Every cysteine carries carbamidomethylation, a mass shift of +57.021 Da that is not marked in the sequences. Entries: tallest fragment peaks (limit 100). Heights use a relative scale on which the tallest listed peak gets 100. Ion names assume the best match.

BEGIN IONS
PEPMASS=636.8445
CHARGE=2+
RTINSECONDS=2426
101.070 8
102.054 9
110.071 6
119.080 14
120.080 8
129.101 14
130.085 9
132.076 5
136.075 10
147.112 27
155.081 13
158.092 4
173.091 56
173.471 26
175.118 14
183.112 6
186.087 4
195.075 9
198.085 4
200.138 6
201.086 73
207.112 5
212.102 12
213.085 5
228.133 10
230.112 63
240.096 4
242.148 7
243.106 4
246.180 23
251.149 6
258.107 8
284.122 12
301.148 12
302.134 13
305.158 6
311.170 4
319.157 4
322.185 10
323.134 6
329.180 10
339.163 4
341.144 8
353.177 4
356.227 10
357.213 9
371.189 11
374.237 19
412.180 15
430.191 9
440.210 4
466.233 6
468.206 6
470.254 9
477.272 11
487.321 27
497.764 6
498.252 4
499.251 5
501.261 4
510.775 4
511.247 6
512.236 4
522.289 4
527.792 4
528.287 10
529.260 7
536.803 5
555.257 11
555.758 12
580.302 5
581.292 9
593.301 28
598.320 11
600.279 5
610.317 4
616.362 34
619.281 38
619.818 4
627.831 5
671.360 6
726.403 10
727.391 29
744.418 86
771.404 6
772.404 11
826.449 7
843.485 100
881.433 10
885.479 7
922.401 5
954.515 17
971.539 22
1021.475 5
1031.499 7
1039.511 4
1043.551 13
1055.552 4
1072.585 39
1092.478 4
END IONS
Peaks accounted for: 147.11 y1; 246.18 y2; 374.24 y3; 487.32 y4; 616.36 y5; 744.42 y6; 1072.59 y9; 536.80 y9 2+; 201.09 b2; 529.26 b5; 129.10 y1-H2O; 130.09 y1-NH3; 356.23 y3-H2O; 357.21 y3-NH3; 726.40 y6-H2O; 727.39 y6-NH3; 527.79 y9-H2O 2+; 528.29 y9-NH3 2+; 511.25 b5-H2O; 512.24 b5-NH3; 881.43 b8-H2O; 173.09 a2; 501.26 a5; 627.83 precursor-H2O 2+; 311.17 int. SQL-H2O; 329.18 int. SQL; 353.18 int. LQE-H2O; 371.19 int. LQE; 470.25 int. ELQV; 499.25 int. QLQE; 101.07 immonium Q; 102.05 immonium E
Proposed sequence: AESQLQELQVK
P(correct): 0.99
Formula: C54H93N15O20 | Theoretical neutral mass: 1271.6721 Da | Error: +1.8 ppm | Share of listed intensity explained: 44% | Bonds covered: 7 of 10 | Species: Labeo rohita | Neutral mass: 1271.674 Da

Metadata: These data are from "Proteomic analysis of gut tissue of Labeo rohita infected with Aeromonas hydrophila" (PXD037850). Organism of origin: Labeo rohita. Conditions of this sample: material: intestine tissue; treatment: vehicle (PBS injection); time: 48 hours post infection. The proteins underwent trypsin digestion. These are HCD spectra acquired on Orbitrap Fusion.